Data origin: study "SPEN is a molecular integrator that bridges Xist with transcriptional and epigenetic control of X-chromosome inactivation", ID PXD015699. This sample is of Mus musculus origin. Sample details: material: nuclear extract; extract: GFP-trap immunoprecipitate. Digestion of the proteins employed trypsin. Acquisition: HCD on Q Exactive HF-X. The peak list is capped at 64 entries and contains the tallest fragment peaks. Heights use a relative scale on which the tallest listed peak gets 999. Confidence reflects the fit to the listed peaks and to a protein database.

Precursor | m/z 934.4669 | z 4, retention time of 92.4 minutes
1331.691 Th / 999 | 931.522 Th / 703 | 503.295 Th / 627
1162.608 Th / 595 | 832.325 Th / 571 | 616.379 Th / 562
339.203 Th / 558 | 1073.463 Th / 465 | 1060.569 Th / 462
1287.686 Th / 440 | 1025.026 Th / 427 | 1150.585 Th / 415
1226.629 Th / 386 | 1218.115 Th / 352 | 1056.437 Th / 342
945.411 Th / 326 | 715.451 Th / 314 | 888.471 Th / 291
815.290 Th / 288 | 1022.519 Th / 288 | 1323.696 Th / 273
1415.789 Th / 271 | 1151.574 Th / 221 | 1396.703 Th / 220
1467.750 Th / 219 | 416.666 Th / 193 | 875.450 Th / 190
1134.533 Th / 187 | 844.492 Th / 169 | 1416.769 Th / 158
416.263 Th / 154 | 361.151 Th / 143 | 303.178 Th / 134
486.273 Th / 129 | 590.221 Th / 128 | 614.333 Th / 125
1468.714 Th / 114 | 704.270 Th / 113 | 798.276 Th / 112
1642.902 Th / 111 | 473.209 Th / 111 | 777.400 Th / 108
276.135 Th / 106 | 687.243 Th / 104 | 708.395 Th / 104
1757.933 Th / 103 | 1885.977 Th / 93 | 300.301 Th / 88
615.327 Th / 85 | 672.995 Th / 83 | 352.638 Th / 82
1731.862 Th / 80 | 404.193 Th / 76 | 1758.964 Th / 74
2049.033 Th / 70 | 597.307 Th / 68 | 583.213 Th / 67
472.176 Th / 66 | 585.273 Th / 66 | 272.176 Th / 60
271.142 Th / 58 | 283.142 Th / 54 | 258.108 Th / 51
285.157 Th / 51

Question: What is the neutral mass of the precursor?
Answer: From (m/z − 1.00728) × 4 we get 3733.838 Da.

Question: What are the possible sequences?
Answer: MTQNDNQLQPIQFQYQDNIKNLESEVLSLQR 99%

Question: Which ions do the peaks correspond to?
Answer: int QF at 276.14, y2 at 303.18, int LQP at 339.20, b3 at 361.15, int QFQ at 404.19, y3 at 416.26, int QNDN at 472.18, y4-NH3 at 486.27, y4 at 503.30, b5 at 590.22, int PIQFQ at 614.33, y5 at 616.38, b6-NH3 at 687.24, b6 at 704.27, y12^2 at 708.40, y6 at 715.45, b7-NH3 at 815.29, b7 at 832.33, y7 at 844.49, y8 at 931.52, b8 at 945.41, y17^2 at 1025.03, b9-NH3 at 1056.44, y9 at 1060.57, b9 at 1073.46, y19^2 at 1162.61, y20-NH3^2 at 1218.12, y20^2 at 1226.63, y11 at 1287.69, y22^2 at 1331.69, y12 at 1415.79, y14 at 1642.90, y15 at 1757.93, y16 at 1885.98, y17 at 2049.03

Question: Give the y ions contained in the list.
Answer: y2, y3, y4, y5, y6, y7, y8, y9, y11, y12, y14, y15, y16, y17, y19, y20 and y22.

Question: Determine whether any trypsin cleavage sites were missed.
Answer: n = 1; after K20.